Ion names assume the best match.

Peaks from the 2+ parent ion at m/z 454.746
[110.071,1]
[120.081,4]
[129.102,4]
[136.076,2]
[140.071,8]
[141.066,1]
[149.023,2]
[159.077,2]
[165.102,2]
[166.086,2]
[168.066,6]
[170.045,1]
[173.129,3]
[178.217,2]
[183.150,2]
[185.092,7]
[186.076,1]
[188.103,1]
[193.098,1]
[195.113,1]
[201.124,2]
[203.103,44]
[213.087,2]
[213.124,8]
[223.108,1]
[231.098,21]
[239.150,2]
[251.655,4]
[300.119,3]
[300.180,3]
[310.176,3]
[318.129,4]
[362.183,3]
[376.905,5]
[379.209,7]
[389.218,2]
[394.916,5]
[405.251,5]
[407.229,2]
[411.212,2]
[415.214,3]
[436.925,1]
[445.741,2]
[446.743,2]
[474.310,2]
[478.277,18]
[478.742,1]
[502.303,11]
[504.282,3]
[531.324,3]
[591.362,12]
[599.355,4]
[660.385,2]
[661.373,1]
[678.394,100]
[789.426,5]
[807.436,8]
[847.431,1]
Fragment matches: 166.09 = y1 +F; 223.11 = y2 +G; 379.21 = y3 +R; 478.28 = y4 +V; 591.36 = y5 +L; 678.39 = y6 +S; 807.44 = y7 +E; 231.10 = b2 +TE; 318.13 = b3 +S; 362.18 = y3-NH3; 660.39 = y6-H2O; 661.37 = y6-NH3; 789.43 = y7-H2O; 213.09 = b2-H2O; 300.12 = b3-H2O; 203.10 = a2; 445.74 = precursor-H2O++; 173.13 = SL-CO internal; 201.12 = SL internal; 120.08 = imm F
Proposed sequence: TESLVRGF - 99%
Molecular formula: C40H65N11O13
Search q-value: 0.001
Protein match: E3 ubiquitin-protein ligase HECW2 (HECW2, Q9P2P5)
Location: 1422-1429
Taxon: Homo sapiens
Neutral mass: 907.477 Da
Order taken from the database: none

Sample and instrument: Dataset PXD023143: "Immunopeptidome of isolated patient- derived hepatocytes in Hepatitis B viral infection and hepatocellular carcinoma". Species: Homo sapiens. Which protease was used? None; the peptides were measured undigested. MS2 spectra: HCD, acquired on Orbitrap Fusion Lumos.